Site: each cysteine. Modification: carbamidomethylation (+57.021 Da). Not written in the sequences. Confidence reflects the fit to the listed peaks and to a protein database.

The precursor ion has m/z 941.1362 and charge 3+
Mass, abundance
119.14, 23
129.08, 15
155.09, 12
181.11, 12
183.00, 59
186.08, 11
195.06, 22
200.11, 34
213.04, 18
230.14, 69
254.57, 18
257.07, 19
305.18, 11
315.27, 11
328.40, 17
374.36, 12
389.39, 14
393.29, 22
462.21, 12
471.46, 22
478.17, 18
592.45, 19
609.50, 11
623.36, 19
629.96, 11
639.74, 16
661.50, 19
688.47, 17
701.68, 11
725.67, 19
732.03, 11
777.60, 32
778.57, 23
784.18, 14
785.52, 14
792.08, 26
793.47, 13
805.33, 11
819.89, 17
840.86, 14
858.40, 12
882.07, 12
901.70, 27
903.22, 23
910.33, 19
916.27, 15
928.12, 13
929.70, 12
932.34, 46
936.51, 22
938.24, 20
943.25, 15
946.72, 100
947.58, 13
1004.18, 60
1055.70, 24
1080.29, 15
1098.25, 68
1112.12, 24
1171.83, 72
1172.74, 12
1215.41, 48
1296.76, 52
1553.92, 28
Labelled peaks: y(3) +DVR at 389.39; y(3)^2 at 195.06; y(12)^2 at 661.50; y(14)^2 +GA at 725.67; y(18)^2 at 946.72; y(19)^2 +D at 1004.18; y(21)^2 +ST at 1098.25; y(22)^2 +F at 1171.83; y(23)^2 +S at 1215.41; y(24)^2 +Y at 1296.76; b(2) +TQ at 230.14; b(3) +Y at 393.29; y(2)-17 at 257.07; b(2)-17 at 213.04; b(4)-18 at 462.21
Best candidate: TQYSFSTDPTLMGAPSGHLVSVRDVR, 90%
Modifications: none
Chemical formula: C122H193N35O40S
Calculated monoisotopic mass: 2820.3865 Da
Precursor error: +0.1 ppm
Explained intensity: 41%
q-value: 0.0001
Precursor neutral mass: 2820.387 Da
Order taken from the database: T1-Q2, S6-T7, P9-M12, G13-A14, P15-R23, D24-R26

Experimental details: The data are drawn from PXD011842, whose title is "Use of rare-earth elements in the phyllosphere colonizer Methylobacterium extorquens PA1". Taxon: Methylorubrum extorquens PA1. Sample conditions: strain: PA1; material: bacterial cells. Proteins were digested with trypsin. Data were collected with HCD fragmentation on Orbitrap Fusion. The fragment scans are low resolution (about ±0.5 m/z).